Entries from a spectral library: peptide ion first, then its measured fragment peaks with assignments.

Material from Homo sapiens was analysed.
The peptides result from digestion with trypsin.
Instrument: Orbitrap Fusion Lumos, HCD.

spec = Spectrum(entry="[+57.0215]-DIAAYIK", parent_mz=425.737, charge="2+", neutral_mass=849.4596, mz=np.array([98.096, 101.070, 102.054, 102.058, 110.071, 120.080, 123.116, 127.049, 129.101, 130.085, 136.075, 145.060, 147.112, 155.069, 173.054, 173.127, 175.118, 181.059, 185.128, 195.112, 197.127, 198.122, 199.106, 200.137, 201.085, 201.122, 204.133, 207.112, 210.989, 213.122, 215.137, 225.122, 226.117, 227.066, 227.101, 229.000, 234.143, 235.106, 240.133, 241.117, 242.185, 243.133, 249.158, 251.101, 256.164, 258.143, 260.195, 261.122, 271.026, 277.154, 286.138, 289.036, 297.156, 306.143, 311.148, 344.703, 349.072, 354.164, 357.175, 379.706, 391.232, 419.227, 423.258, 428.212, 489.250, 494.294, 496.240, 516.288, 565.331, 678.413, 818.361]), intensity=np.array([1, 4, 6, 1, 2, 6, 1, 8, 8, 3, 17, 9, 16, 1, 1, 2, 2, 1, 2, 2, 9, 6, 2, 1, 2, 3, 1, 1, 2, 25, 2, 6, 1, 1, 2, 20, 3, 4, 2, 3, 2, 1, 4, 1, 1, 98, 21, 4, 14, 1, 9, 3, 1, 36, 2, 3, 14, 4, 4, 3, 7, 6, 11, 2, 1, 15, 1, 1, 100, 5, 2]), assignment=["", "", "", "", "", "", "", "", "y1-18", "y1-17", "immonium Y", "a1", "y1", "", "b1", "", "", "", "int IA", "", "", "", "", "", "", "", "", "int AY-28", "", "", "", "", "", "", "", "", "", "int AY", "", "", "y2-18", "", "int YI-28", "", "int IAA", "a2", "y2", "", "", "int YI", "b2", "", "", "int AAY", "", "", "", "", "b3", "", "", "int IAAY", "y3", "b4", "", "y4", "", "", "y5", "y6", ""])
P(correct): 0.85